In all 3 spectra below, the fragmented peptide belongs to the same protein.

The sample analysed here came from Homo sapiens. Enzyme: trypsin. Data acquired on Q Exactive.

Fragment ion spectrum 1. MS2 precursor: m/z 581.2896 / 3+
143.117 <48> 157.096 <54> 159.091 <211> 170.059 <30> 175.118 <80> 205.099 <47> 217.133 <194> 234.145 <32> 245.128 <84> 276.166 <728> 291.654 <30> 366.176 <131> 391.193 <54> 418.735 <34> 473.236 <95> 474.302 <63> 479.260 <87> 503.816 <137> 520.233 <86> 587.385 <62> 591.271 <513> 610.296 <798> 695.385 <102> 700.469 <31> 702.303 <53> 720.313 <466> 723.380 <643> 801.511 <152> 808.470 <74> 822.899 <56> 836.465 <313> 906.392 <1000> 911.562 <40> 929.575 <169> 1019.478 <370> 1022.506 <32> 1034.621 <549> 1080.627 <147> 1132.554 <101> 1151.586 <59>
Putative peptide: PFLDHLIWEAEDTR
P(correct): 0.99
Also possible: none close
Fragment annotation: 159.091 Imm-W | 175.118 y1 | 217.133 a2 | 245.128 b2 | 276.166 y2 | 366.176 LDH internal | 391.193 y3 | 418.735 b7²⁺ | 473.236 b4 | 479.260 LDHL internal | 520.233 y4 | 591.271 y5 | 610.296 b5 | 695.385 a6 | 702.303 y6-H2O | 720.313 y6 | 723.380 b6 | 808.470 a7 | 822.899 y13²⁺ | 836.465 b7 | 906.392 y7 | 1019.478 y8 | 1132.554 y9 | 1151.586 b9

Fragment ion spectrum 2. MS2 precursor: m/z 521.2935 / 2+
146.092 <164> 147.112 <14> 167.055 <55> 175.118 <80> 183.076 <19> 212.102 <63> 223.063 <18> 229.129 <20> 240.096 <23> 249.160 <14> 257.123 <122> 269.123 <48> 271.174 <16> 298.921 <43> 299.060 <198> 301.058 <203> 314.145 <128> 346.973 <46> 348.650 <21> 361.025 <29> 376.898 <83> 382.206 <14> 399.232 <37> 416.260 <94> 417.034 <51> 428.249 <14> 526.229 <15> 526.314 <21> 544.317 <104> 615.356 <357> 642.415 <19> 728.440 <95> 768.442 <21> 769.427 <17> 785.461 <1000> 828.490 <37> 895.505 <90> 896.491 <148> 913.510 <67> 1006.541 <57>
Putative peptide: [+57.0215]-AQGIAQGAIR
P(correct): 0.85
Also possible: none close
Fragment annotation: 175.118 y1 | 229.129 a2 | 240.096 b2-NH3 | 257.123 b2 | 271.174 y2-NH3 | 314.145 b3 | 399.232 y4-NH3 | 416.260 y4 | 544.317 y5 | 615.356 y6 | 728.440 y7 | 785.461 y8 | 896.491 y9-NH3 | 913.510 y9

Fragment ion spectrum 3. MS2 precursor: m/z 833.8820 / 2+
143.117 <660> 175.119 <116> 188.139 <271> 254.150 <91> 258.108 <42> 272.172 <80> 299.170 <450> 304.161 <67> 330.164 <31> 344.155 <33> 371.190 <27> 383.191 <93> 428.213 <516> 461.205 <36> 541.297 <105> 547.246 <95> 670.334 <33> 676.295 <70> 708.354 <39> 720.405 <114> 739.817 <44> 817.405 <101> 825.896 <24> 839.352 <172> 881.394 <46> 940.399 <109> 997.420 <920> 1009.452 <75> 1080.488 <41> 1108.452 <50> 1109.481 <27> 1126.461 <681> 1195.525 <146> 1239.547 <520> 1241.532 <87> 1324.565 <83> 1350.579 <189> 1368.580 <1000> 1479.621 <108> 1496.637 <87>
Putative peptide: [+57.0215]-LQELEGTYEENER
P(correct): 0.85
Also possible: none close
Fragment annotation: 143.117 a1 | 175.119 y1 | 258.108 QE internal | 299.170 b2 | 304.161 y2 | 371.190 QEL internal | 428.213 b3 | 541.297 b4 | 547.246 y4 | 670.334 b5 | 676.295 y5 | 739.817 y12-H2O²⁺ | 839.352 y6 | 940.399 y7 | 997.420 y8 | 1108.452 y9-H2O | 1126.461 y9 | 1239.547 y10 | 1350.579 y11-H2O | 1368.580 y11 | 1479.621 y12-NH3 | 1496.637 y12

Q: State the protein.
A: Laminin subunit beta-2 (LAMB2, P55268).